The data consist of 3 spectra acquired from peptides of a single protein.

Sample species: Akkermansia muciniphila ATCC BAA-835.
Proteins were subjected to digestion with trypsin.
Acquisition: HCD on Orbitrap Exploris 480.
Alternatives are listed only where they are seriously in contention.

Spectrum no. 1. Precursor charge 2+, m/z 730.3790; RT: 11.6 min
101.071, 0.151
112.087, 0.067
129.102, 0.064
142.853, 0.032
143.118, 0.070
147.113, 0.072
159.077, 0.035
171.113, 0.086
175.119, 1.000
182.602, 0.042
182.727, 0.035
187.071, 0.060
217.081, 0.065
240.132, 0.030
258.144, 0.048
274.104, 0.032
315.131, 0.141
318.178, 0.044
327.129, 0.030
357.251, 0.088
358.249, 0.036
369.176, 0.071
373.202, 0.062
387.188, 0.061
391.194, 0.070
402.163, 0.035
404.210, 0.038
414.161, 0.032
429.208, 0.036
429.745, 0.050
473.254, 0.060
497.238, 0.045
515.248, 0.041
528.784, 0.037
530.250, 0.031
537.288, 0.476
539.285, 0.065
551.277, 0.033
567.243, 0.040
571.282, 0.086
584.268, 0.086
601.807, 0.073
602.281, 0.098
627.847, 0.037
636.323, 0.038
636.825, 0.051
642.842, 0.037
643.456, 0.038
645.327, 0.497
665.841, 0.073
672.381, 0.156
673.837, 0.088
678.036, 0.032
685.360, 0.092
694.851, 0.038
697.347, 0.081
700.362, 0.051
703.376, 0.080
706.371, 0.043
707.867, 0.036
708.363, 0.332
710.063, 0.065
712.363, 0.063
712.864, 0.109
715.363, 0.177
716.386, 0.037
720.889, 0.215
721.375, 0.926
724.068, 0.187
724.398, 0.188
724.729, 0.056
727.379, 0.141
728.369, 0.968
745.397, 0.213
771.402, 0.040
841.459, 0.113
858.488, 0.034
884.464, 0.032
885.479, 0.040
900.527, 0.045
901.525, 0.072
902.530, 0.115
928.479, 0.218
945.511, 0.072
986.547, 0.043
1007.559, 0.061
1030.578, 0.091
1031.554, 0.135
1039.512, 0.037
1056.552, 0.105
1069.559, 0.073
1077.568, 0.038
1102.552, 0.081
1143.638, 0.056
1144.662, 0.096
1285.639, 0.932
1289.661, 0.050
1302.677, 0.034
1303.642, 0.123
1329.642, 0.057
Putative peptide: LGSEQSIPTRTDR
Certainty: 0.99
Ions assigned: 175.119 is y1 | 391.194 is y3 | 745.397 is y6 | 373.202 is y6^2 | 858.488 is y7 | 429.745 is y7^2 | 945.511 is y8 | 473.254 is y8^2 | 537.288 is y9^2 | 601.807 is y10^2 | 1289.661 is y11 | 645.327 is y11^2 | 673.837 is y12^2 | 171.113 is b2 | 258.144 is b3 | 387.188 is b4 | 515.248 is b5 | 602.281 is b6 | 715.363 is b7 | 1069.559 is b10 | 1285.639 is b12 | 727.379 is y6-H2O | 728.369 is y6-NH3 | 841.459 is y7-NH3 | 928.479 is y8-NH3 | 1056.552 is y9-NH3 | 636.323 is y11-H2O^2 | 1329.642 is y12-NH3 | 240.132 is b3-H2O | 369.176 is b4-H2O | 497.238 is b5-H2O | 584.268 is b6-H2O | 697.347 is b7-H2O | 143.118 is a2 | 721.375 is parent-H2O^2 | 217.081 is int(SE) | 274.104 is int(GSE) | 402.163 is int(GSEQ) | 571.282 is int(PTRTD) | 101.071 is imm. Q | 112.087 is imm. R-NH3 | 636.825 is y11-H2O^2+i

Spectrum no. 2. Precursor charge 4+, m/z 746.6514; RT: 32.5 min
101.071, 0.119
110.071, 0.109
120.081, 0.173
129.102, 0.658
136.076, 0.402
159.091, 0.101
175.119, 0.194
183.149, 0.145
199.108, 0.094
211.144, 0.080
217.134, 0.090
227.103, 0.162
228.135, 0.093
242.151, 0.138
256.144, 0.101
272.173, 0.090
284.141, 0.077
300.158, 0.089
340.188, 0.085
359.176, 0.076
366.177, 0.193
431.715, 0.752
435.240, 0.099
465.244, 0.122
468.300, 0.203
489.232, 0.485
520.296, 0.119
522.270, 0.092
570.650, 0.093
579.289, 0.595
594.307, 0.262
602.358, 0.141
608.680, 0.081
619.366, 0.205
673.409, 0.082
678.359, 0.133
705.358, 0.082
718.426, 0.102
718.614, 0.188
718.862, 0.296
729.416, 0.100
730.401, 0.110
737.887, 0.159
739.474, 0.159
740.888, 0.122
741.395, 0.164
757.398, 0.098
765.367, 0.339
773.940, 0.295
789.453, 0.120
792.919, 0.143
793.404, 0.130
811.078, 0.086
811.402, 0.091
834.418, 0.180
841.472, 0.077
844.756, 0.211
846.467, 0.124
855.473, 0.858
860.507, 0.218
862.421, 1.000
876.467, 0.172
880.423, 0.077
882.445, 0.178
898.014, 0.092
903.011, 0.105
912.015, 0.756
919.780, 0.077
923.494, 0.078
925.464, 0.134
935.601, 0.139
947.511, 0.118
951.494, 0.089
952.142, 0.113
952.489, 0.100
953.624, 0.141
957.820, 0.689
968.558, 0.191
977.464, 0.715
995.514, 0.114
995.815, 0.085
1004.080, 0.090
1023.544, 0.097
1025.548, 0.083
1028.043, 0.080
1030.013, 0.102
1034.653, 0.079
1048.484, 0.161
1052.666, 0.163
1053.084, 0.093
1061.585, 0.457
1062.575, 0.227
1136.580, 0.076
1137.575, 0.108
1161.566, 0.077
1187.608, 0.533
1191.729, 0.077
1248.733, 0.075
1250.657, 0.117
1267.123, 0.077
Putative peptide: EVHVKSKDGRPVTLYILADPWGSPYR
Certainty: 0.99
Ions assigned: 175.119 is y1 | 435.240 is y3 | 522.270 is y4 | 579.289 is y5 | 765.367 is y6 | 862.421 is y7 | 431.715 is y7^2 | 977.464 is y8 | 489.232 is y8^2 | 1048.484 is y9 | 1161.566 is y10 | 366.177 is b3 | 465.244 is b4 | 923.494 is b8 | 773.940 is b14^2 | 855.473 is b15^2 | 570.650 is b15^3 | 912.015 is b16^2 | 968.558 is b17^2 | 1004.080 is b18^2 | 1061.585 is b19^2 | 1187.608 is y21-NH3^2 | 846.467 is b15-H2O^2 | 903.011 is b16-H2O^2 | 1053.084 is b19-NH3^2 | 256.144 is int(PW-CO) | 284.141 is int(PW) | 300.158 is int(LAD) | 110.071 is imm. H | 136.076 is imm. Y | 159.091 is imm. W
Another precursor seems to contribute: IGKLEVVITVPLPSDYPDRK [z=3] - 678.359 is y5 | 739.474 is b7 | 880.423 is y7 | 1052.666 is b10

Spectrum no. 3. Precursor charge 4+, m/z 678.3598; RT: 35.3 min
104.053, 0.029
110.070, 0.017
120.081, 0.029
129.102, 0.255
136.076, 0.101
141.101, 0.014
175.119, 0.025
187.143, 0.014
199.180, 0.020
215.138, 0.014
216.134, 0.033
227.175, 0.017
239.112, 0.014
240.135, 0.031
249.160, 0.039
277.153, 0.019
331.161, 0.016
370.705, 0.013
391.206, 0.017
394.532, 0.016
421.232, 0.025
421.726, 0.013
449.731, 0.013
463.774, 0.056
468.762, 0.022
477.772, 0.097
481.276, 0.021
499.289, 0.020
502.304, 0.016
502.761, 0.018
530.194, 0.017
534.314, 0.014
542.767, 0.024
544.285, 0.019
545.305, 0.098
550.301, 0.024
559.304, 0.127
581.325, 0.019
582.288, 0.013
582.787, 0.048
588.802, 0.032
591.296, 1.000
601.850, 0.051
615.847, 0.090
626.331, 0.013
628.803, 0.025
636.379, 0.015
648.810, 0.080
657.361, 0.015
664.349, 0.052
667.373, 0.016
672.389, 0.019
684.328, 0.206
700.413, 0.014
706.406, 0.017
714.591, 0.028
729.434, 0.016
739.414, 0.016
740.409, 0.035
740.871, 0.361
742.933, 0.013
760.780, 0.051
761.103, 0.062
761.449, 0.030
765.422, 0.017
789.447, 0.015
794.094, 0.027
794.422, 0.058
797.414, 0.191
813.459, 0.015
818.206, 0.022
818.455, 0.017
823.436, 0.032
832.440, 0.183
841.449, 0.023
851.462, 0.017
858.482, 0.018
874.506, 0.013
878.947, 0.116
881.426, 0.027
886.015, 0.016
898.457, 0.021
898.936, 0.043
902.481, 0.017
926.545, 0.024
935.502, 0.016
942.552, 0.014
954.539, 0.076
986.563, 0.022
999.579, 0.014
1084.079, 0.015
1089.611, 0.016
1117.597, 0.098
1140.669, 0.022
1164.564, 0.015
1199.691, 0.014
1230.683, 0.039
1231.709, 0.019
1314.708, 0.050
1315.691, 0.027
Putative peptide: SKDGRPVTLYILADPWGSPYRYR
Certainty: 0.99
Ions assigned: 175.119 is y1 | 898.457 is y7 | 449.731 is y7^2 | 542.767 is y8^2 | 591.296 is y9^2 | 394.532 is y9^3 | 648.810 is y10^2 | 684.328 is y11^2 | 740.871 is y12^2 | 797.414 is y13^2 | 878.947 is y14^2 | 1084.079 is y18^2 | 794.094 is y20^3 | 832.440 is y21^3 | 216.134 is b2 | 331.161 is b3 | 544.285 is b5 | 740.409 is b7 | 370.705 is b7^2 | 841.449 is b8 | 421.232 is b8^2 | 954.539 is b9 | 477.772 is b9^2 | 1117.597 is b10 | 559.304 is b10^2 | 1230.683 is b11 | 615.847 is b11^2 | 672.389 is b12^2 | 765.422 is b14^2 | 935.502 is b17^2 | 881.426 is y7-NH3 | 1164.564 is y9-NH3 | 582.288 is y9-H2O^2 | 582.787 is y9-NH3^2 | 823.436 is b8-H2O | 468.762 is b9-H2O^2 | 550.301 is b10-H2O^2 | 813.459 is a8 | 926.545 is a9 | 1089.611 is a10 | 187.143 is int(TL-CO) | 199.180 is int(IL-CO) | 215.138 is int(TL) | 227.175 is int(IL) | 249.160 is int(LY-CO) | 277.153 is int(LY) | 136.076 is imm. Y | 794.422 is y20^3+i

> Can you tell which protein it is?
Prepilin-type N-terminal cleavage/methylation domain-containing protein (Amuc_1583, B2ULL6).

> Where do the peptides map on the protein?
EVHVKSKDGRPVTLYILADPWGSPYR (137-162), SKDGRPVTLYILADPWGSPYRYR (142-164), LGSEQSIPTRTDR (165-177).

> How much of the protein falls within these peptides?
Of the 222 residues in the protein, the peptides cover 41, or 18%.